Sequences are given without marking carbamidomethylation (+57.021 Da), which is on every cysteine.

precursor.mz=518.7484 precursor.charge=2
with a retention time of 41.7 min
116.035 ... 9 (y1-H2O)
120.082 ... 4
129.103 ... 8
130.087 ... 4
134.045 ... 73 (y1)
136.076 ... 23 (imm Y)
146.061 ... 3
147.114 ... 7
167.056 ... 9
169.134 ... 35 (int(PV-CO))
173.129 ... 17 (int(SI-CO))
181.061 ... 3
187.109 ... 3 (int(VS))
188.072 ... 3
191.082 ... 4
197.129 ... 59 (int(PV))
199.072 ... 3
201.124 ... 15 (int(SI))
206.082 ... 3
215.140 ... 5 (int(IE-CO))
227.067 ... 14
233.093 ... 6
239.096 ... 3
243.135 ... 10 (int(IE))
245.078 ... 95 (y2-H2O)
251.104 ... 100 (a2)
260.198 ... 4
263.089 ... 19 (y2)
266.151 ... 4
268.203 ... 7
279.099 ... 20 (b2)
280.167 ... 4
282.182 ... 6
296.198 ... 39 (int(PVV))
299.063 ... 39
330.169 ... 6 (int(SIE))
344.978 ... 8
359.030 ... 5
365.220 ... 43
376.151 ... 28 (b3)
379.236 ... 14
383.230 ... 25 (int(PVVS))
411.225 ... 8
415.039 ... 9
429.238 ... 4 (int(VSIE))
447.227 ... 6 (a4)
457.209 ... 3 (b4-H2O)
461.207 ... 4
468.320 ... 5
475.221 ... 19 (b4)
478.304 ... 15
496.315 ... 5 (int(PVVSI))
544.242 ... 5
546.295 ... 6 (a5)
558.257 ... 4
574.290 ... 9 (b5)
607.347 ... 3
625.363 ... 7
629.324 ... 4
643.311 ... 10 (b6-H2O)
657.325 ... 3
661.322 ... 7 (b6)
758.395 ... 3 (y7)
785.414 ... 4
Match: N[Deamidated]YPVVSIED (99%)
PTMs: deamidation on N1
Intensity explained: 70%
Precursor neutral mass: 1035.482 Da
Residues whose order the peaks leave open: N1-Y2

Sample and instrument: The sample was sourced from Homo sapiens. The fragments were produced by HCD.